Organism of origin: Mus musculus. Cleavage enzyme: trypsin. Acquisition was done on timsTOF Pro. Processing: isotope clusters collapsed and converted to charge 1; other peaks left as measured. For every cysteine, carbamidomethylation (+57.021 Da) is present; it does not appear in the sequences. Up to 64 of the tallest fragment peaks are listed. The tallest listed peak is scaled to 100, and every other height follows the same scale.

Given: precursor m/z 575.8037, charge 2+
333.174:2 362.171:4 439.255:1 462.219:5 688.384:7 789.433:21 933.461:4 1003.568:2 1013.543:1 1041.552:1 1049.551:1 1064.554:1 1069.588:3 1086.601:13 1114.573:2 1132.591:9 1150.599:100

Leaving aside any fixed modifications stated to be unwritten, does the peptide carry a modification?
Yes, record oxidation on M1 and hydroxyisobutyrylation on K2.

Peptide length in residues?
9 amino acid residues.

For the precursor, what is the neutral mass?
That works out to 1149.593 Da: (m/z − 1.00728) × 2.

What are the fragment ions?
333.174 = y3; 462.219 = y4; 688.384 = y6; 789.433 = y7; 1003.568 = y8; 362.171 = b2; 933.461 = b7; 1150.599 = precursor

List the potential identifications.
{"M(ox)K(hib)TIIEDAK": 0.90}

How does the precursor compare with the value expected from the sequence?
A theoretical m/z of 575.8048 puts the error at -2.0 ppm.

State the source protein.
MICOS complex subunit Mic60 (Immt, Q8CAQ8), residues 304 to 312.